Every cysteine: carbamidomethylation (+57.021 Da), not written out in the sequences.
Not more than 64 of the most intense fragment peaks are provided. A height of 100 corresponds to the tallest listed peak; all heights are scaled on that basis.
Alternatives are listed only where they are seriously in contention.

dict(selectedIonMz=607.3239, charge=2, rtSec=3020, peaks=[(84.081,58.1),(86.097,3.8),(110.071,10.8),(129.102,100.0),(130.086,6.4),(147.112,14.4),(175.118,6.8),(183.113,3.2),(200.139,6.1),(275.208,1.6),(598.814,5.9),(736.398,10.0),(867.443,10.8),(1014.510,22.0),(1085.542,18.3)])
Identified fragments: 129.102 (y1-H2O), 84.081 (K-NH3 immonium), 1014.510 (y8), 1085.542 (y9), 147.112 (y1), 867.443 (y7), 736.398 (y6), 130.086 (y1-NH3), 200.139 (b2), 598.814 (parent-NH3 2+), 86.097 (L/I immonium), 183.113 (b2-NH3), 275.208 (y2)
Interpretation: KAFMSTCLKK
Certainty: 0.99
Molecular formula: C53H92N14O14S2
Monoisotopic mass: 1212.6359 Da
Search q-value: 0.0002
From protein: Phosphate starvation-inducible protein, PSIF (PP_4851, Q88DH4)
Location: 59-68
Taxon: Pseudomonas putida
Order taken from the database: S5-L8

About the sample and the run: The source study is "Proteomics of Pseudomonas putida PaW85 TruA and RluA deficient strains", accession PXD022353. Taxonomy: Pseudomonas putida KT2440. Conditions of this sample: strain: PaW85 (KT2440 isogenic); material: whole cells; genotype: wild type; medium: M9 glucose + casamino acids; time: mid-log phase. Proteolysis: trypsin. MS instrument: LTQ Orbitrap XL.